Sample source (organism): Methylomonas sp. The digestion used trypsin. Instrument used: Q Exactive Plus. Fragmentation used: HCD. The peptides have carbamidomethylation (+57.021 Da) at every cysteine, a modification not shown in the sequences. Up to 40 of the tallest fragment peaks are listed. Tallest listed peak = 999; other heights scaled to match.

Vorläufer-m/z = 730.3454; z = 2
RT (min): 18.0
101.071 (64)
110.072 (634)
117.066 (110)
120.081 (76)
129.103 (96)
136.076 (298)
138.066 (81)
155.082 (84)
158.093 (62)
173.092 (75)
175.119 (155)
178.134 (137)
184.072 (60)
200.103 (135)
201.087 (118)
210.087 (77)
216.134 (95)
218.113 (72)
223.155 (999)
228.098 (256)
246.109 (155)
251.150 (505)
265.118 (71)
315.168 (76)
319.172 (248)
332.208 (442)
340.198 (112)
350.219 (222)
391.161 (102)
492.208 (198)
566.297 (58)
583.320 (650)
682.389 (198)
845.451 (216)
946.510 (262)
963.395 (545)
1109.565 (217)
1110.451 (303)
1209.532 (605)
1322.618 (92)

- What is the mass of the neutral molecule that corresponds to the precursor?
  First m/z − 1.00728, then × 2: 1458.676 Da.

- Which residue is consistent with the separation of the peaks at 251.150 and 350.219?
  It works out to 99.069, which fits valine (V) (residue mass 99.068).

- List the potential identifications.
  HIVFPCGQSDSGR 0.90

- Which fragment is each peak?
  m/z 101.07: immonium Q
m/z 110.07: immonium H
m/z 120.08: immonium F
m/z 158.09: y1-NH3
m/z 175.12: y1
m/z 223.16: a2
m/z 251.15: b2
m/z 319.17: y3
m/z 332.21: b3-H2O
m/z 350.22: b3
m/z 963.40: y9
m/z 1209.53: y11
m/z 1322.62: y12